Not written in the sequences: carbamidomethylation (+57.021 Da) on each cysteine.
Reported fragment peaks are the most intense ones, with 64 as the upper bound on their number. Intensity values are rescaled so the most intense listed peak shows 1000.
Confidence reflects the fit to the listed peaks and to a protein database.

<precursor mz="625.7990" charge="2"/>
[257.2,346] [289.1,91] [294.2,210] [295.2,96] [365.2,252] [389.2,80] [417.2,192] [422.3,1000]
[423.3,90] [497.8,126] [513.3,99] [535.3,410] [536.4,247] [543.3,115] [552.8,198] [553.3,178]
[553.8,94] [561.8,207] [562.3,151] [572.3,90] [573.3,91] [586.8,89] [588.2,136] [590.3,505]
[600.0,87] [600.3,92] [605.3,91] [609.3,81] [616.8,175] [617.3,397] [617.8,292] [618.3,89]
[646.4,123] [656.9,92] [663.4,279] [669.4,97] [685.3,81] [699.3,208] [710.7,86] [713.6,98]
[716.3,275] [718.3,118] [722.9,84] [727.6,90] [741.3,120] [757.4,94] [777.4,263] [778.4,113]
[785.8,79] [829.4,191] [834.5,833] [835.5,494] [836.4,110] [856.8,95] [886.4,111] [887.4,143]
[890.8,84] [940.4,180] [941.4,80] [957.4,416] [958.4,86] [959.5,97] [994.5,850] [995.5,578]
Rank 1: AGQCGNQIGAKF
Assignment confidence: 99%
Competing matches: -
Calculated mass: 1249.5874 Da
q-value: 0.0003
Precursor neutral mass: 1249.583 Da
Cleavage: one end was not made by the enzyme
Order taken from the database: K11-F12
Identified fragments:
| m/z | ion |
|---|---|
| 422.3 | y4 |
| 994.5 | y9 |
| 834.5 | y8 |
| 995.5 | y9 iso1 |
| 590.3 | y11^2 |
| 835.5 | y8 iso1 |
| 957.4 | b10 |
| 535.3 | y5 |
| 257.2 | b3 |
| 663.4 | y6 |
| 716.3 | b7 |
| 777.4 | y7 |
| 365.2 | y3 |
| 294.2 | y2 |
| 699.3 | b7-NH3 |
| 561.8 | y10^2 |
| 417.2 | b4 |
| 829.4 | b8 |
| 940.4 | b10-NH3 |
| 616.8 | p-H2O^2 |
| 588.2 | b6 |
| 497.8 | y9^2 |
| 646.4 | y6-NH3 |
| 778.4 | y7 iso1 |
| 886.4 | b9 |
| 423.3 | y4 iso1 |
| 958.4 | b10 iso1 |
| 389.2 | a4 or y7^2 |
| 941.4 | b10-NH3 iso1 |

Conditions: The sample under study is from Homo sapiens. Sample conditions: material: neural retina; clinical group: healthy (no visual impairment). The proteins underwent chymotrypsin digestion. Instrument used: timsTOF Pro 2. MS2 resolution: low (0.5 m/z tolerance).